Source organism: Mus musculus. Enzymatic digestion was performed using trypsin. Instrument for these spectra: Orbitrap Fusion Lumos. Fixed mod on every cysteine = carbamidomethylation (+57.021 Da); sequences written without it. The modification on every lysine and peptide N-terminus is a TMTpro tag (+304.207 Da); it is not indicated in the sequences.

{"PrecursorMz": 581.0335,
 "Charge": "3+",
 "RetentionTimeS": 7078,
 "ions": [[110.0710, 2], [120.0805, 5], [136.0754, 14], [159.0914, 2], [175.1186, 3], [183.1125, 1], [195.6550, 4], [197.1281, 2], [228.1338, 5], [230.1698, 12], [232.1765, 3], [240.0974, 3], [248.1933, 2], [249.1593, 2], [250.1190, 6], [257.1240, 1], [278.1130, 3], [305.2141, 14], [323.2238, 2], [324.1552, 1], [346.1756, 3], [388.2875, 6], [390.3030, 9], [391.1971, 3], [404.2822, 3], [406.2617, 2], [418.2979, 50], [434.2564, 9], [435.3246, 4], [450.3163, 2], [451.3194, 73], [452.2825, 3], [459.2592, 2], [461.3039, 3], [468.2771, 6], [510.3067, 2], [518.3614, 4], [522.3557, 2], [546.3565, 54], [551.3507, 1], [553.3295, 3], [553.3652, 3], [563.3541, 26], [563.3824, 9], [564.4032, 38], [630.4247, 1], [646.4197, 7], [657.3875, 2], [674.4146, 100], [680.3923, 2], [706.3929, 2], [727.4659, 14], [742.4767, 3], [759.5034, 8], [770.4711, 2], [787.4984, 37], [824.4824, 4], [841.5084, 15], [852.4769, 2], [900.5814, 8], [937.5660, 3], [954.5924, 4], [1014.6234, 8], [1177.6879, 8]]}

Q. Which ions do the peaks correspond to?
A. {"y1": 451.3194, "y2": 564.4032, "y3": 727.4659, "y4": 841.5084, "y5": 954.5924, "b1": 418.2979, "b2": 546.3565, "b3": 674.4146, "b4": 787.4984, "b5": 900.5814, "b6": 1014.6234, "b7": 1177.6879, "y4-NH3": 824.4824, "y5-NH3": 937.5660, "b3-NH3": 657.3875, "b4-NH3": 770.4711, "a1": 390.3030, "a2": 518.3614, "a3": 646.4197, "a4": 759.5034, "LN internal": 228.1338, "NY-CO internal": 250.1190, "QQ internal": 257.1240, "NY internal": 278.1130, "LNY internal": 391.1971, "imm Y": 136.0754, "cleaved tag": 305.2141}

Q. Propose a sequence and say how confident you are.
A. IQQILNYIK 99%

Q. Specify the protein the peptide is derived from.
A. Histone deacetylase 8 (Hdac8, Q8VH37), residues 362 to 370.

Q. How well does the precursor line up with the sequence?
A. The theoretical value, m/z 581.0338, yields a relative error of -0.5 ppm.

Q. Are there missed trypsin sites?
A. No, none.